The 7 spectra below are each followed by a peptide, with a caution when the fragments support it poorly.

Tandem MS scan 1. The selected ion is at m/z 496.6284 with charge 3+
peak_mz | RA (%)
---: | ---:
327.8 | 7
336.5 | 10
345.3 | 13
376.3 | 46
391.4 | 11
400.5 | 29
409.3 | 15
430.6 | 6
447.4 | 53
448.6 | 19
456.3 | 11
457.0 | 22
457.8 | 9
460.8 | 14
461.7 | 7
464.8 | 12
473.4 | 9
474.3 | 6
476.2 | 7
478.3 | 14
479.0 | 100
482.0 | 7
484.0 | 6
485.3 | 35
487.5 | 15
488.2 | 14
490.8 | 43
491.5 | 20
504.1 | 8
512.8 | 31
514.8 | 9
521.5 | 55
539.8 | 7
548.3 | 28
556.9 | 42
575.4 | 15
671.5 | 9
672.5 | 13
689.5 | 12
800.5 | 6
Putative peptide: K(tmt)GQGAQNQAK(tmt)
Chance of being right: 0.50
Next best: (tmt)-KGQGAQNQAK(tmt) (prob. 0.35)
Annotated peaks, assuming the first: 521.5 -> b8^2, 447.4 -> y2, 376.3 -> y1, 490.8 -> prec-H2O^3, 556.9 -> b9^2, 400.5 -> b6^2, 448.6 -> y2 13C, 575.4 -> y3, 409.3 -> y5^2, 345.3 -> y4^2, 672.5 -> y4-NH3, 689.5 -> y4, 391.4 -> b6-H2O^2, 336.5 -> b5^2, 671.5 -> b5, 473.4 -> y7^2, 800.5 -> y5-NH3

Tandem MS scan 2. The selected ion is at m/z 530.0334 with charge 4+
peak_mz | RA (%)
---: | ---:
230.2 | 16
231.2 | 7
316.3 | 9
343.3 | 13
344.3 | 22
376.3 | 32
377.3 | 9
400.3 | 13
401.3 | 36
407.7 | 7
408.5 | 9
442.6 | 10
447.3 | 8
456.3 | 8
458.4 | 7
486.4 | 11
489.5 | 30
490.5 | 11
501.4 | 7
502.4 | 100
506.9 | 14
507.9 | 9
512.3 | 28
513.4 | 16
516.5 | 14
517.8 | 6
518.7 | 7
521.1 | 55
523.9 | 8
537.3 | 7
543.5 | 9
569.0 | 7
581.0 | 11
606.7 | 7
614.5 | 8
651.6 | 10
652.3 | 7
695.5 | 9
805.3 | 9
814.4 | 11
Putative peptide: (tmt)-VLGDLSSEDGC(cam)TYLK(tmt) with an M+2 precursor
Chance of being right: 0.99
Modified residues: a TMT 6/10/11-plex tag on the N-terminus, carbamidomethylation on C11 and a TMT 6/10/11-plex tag on K15
Annotated peaks: 376.3 -> y1, 489.5 -> y2, 506.9 -> b8-H2O^2, 490.5 -> y2 13C, 651.6 -> y9^2, 442.6 -> b2 or b7-H2O^2, 543.5 -> y7^2, 377.3 -> y1 13C, 614.5 -> b4

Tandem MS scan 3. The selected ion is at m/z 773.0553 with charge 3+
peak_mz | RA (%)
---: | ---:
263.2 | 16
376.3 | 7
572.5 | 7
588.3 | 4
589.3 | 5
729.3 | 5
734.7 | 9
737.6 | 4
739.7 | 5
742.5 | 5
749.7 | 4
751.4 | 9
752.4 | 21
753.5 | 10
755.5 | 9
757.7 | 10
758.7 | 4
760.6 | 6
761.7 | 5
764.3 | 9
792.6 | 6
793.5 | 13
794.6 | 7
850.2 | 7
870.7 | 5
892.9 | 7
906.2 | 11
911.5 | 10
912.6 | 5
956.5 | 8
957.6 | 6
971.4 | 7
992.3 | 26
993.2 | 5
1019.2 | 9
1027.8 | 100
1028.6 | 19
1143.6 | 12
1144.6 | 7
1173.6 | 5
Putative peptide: (tmt)-AADDALEDLPLEDTGNLAPF with an M+1 precursor
Chance of being right: 0.60
Annotated peaks: 1027.8 -> b18^2, 992.3 -> b17^2, 263.2 -> y2, 1143.6 -> b9, 1144.6 -> b9 13C, 850.2 -> b14^2, 1173.6 -> y11

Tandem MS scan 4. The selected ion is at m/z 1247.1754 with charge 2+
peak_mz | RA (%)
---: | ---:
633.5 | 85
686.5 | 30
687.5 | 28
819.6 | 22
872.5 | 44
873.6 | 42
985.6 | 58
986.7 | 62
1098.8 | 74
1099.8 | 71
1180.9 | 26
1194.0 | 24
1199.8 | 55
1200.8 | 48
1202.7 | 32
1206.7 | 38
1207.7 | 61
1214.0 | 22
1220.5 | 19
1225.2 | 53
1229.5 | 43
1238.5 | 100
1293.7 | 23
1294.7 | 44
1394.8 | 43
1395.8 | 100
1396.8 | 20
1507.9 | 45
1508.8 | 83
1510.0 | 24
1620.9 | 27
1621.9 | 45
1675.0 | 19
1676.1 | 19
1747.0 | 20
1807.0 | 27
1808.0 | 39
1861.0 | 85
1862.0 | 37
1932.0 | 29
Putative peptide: (tmt)-INTQWLLTSGTTEAN(deam)AWK(tmt)
Chance of being right: 0.95
Modified residues: a TMT 6/10/11-plex tag on the N-terminus, deamidation on N15 and a TMT 6/10/11-plex tag on K18
Annotated peaks: 1395.8 -> y11, 1238.5 -> prec-H2O^2, 1861.0 -> b15, 633.5 -> y3, 1508.8 -> y12, 1098.8 -> b7, 1207.7 -> y9, 985.6 -> b6, 1199.8 -> b8, 1200.8 -> b8 13C, 1621.9 -> y13, 1294.7 -> y10, 872.5 -> b5, 1808.0 -> y14, 1862.0 -> b15 13C, 686.5 -> b4, 1932.0 -> b16, 1510.0 -> y12 13C, 819.6 -> y5, 1396.8 -> y11 13C, 1676.1 -> b13 13C, 1675.0 -> b13

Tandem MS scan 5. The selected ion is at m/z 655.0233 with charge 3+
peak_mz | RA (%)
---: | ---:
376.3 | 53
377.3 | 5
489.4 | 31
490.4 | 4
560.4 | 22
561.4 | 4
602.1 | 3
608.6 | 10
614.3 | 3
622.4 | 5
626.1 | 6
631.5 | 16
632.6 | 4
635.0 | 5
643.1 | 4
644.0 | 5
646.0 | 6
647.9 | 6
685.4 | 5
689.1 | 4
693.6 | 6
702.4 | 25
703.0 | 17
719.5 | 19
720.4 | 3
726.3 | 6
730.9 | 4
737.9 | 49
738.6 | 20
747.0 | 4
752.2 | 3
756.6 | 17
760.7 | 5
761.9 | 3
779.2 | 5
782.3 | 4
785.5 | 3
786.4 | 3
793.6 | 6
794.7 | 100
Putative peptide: (tmt)-C(cam)VTEPSAGSDVAAIK(tmt)
Chance of being right: 0.85
Modified residues: a TMT 6/10/11-plex tag on the N-terminus, carbamidomethylation on C1 and a TMT 6/10/11-plex tag on K15
Cleavage: one end was not made by the enzyme
Annotated peaks: 794.7 -> b14^2, 376.3 -> y1, 737.9 -> y13^2 or b13^2, 489.4 -> y2, 702.4 -> b12^2, 560.4 -> y3, 719.5 -> b4, 631.5 -> y4, 608.6 -> b10-H2O^2, 377.3 -> y1 13C, 561.4 -> y3 13C, 490.4 -> y2 13C, 632.6 -> y4 13C, 720.4 -> b4 13C

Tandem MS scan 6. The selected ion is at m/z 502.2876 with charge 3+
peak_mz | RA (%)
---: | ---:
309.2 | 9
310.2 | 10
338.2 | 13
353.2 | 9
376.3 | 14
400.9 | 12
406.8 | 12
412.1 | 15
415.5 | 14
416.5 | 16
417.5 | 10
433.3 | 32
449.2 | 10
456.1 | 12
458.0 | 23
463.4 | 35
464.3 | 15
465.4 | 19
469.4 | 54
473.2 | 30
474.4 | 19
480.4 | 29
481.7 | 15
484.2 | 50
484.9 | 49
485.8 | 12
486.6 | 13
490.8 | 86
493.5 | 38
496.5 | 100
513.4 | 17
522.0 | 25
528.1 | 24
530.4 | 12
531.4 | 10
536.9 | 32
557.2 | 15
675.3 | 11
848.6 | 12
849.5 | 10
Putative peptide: K(tmt)GEGTQNQGK(tmt)
Chance of being right: 0.55
Annotated peaks: 496.5 -> prec-H2O^3, 433.3 -> y2, 536.9 -> b8^2, 473.2 -> b7^2, 481.7 -> y7^2, 376.3 -> y1, 675.3 -> y4

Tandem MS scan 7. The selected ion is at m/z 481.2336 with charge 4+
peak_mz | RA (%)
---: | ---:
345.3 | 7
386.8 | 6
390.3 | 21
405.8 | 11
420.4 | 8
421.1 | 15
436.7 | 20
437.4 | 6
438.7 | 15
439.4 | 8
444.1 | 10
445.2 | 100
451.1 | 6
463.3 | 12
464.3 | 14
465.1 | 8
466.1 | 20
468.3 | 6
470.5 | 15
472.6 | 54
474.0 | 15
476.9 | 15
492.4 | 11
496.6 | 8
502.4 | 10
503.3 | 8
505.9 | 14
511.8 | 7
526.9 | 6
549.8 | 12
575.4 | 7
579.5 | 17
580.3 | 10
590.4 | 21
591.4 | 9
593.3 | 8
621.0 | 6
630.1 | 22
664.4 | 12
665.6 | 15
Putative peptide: (tmt)-DFTATFGPLDSLNTR with a calcium ion in place of two protons (+37.947 Da) (unlocalised)
Chance of being right: 0.90
Annotated peaks: 630.1 -> y11^2, 590.4 -> y5, 390.3 -> y3, 579.5 -> y10^2, 665.6 -> y12^2, 464.3 -> a2, 505.9 -> y9^2, 664.4 -> b4, 492.4 -> b2, 591.4 -> y5 13C, 593.3 -> b3, 345.3 -> b1, 575.4 -> b3-H2O

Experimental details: Source organism: Mus musculus. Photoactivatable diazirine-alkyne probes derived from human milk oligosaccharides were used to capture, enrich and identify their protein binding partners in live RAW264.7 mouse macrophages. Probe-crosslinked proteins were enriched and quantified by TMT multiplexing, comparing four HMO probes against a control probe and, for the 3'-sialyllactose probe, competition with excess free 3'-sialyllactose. Sample details: strain: RAW 264.7; material: macrophage cells; extract: streptavidin enrichment of probe-crosslinked proteins. Enzyme: trypsin. The method of fragmentation was CID. The fragment scans are low resolution (about ±0.5 m/z).